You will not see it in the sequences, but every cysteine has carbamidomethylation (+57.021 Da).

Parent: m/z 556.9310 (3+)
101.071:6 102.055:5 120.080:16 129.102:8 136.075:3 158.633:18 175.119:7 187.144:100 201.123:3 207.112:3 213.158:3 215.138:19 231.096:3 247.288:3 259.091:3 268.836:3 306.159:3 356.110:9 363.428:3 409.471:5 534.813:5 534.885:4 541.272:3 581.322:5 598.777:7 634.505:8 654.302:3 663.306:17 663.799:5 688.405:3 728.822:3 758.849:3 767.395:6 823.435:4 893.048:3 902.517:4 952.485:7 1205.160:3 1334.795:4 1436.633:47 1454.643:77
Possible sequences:
* TLEEDEEELFKMR | 99%
Explained intensity: 73%
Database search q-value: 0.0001
Protein: Ran-specific GTPase-activating protein (RANBP1, P43487)
Position in protein: 40-52
Protein's organism: Homo sapiens
Measured neutral mass: 1667.771 Da
Residues the ladder does not order: T1-L2, E7-L9, F10-K11
Assignments:
- 175.12: y1 +R
- 306.16: y2 +M
- 581.32: y4 +FK
- 952.49: y7 +EEL
- 541.27: y8^2 +E
- 598.78: y9^2 +D
- 663.31: y10^2 +E
- 1454.64: y11 +E
- 215.14: b2 +TL
- 654.30: y10-18^2
- 1436.63: y11-18
- 187.14: a2
- 231.10: int EE-28
- 259.09: int EE
- 102.06: Imm-E
- 120.08: Imm-F

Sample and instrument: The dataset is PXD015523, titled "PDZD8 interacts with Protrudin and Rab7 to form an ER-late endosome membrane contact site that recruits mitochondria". Taxon: Homo sapiens. Recorded for this sample: strain: HCT116; material: cells; treatment: DSP crosslinking; extract: immunoprecipitation, on-bead tryptic digest. The peptides come from proteins digested with trypsin. The mass spectrometer was Q Exactive Plus. Where isotope peaks gave a fragment's charge, it was converted to its singly charged m/z.